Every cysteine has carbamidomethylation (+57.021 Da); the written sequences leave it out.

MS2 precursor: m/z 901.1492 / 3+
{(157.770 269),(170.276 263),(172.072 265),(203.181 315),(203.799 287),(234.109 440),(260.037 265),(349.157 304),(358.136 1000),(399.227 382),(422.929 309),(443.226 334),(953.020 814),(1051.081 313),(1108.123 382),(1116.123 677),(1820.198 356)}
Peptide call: DANGILNVSAIEKTTNKENKITITN (60%) or anything else (40%)
Neutral mass: 2700.426 Da
Assigned peaks: 172.07 = internal NG, 234.11 = y2, 358.14 = b4, 953.02 = y17^2, 1051.08 = y19-17^2, 1116.12 = y20^2

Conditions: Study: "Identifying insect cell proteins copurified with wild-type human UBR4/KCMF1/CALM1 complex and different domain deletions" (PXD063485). Species sampled: Trichoplusia ni. Conditions of this sample: strain: High Five cells; material: purified recombinant human UBR4/KCMF1/CALM1 complex with copurified insect proteins; extract: HisTrap affinity and size-exclusion purification. Proteolysis: Asp-N. Instrument and fragmentation method: Orbitrap Exploris 480, HCD.